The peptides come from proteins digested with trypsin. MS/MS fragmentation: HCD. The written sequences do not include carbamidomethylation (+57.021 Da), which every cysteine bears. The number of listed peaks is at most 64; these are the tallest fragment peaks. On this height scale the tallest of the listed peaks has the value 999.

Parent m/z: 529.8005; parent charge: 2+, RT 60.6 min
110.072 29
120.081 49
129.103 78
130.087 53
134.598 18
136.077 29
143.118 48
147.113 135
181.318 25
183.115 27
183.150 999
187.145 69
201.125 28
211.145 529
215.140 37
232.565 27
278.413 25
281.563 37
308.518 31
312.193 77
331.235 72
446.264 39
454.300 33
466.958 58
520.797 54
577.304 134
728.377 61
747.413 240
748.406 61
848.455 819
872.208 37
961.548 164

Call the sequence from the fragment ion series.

Precursor at m/z 529.8005 and 2+, hence neutral mass 1057.586 Da.

y ions read from the C-terminal end; the starting point is water plus a proton (19.018):
y1 147.113: +128.095 = K
y3 331.235: +184.122 = a gap (could be A + L/I, in either order)
y4 446.264: +115.029 = D
y5 577.304: +131.040 = M
y7 747.413: +170.109 = a gap (could be A + V, or G + L/I, in either order)
y8 848.455: +101.042 = T
y9 961.548: +113.093 = L/I
Delta (MH+ - last y): 97.05 = P

b ladder from the N-terminus, baseline proton = 1.007:
b2 211.145: +210.138 = a gap (could be L/I + P, in either order)
b3 312.193: +101.048 = T
b? 728.377: +416.184 = residues left unassigned
Whole peptide (MH+, less water) minus the last b ion: 312.21 = a gap consistent with R + R

Combined: PLT(170.109 Da)MD(184.122 Da)K. These steps give only the mass of each gap. Any L could be I.

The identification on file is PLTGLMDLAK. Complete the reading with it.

170.109 = GL (calculated 170.106)
184.122 = LA (calculated 184.121)
The peptide's calculated mass is 1057.584 Da.

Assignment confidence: secure, 99%
Peak identities: [(129.103, "y1-18"), (130.087, "y1-17"), (147.113, "y1"), (183.150, "a2"), (187.145, "internal LT-28"), (201.125, "y2-17"), (211.145, "b2"), (215.140, "internal LT"), (312.193, "b3"), (331.235, "y3"), (446.264, "y4"), (520.797, "parent-18(2+)"), (577.304, "y5"), (728.377, "b7"), (747.413, "y7"), (848.455, "y8"), (961.548, "y9")]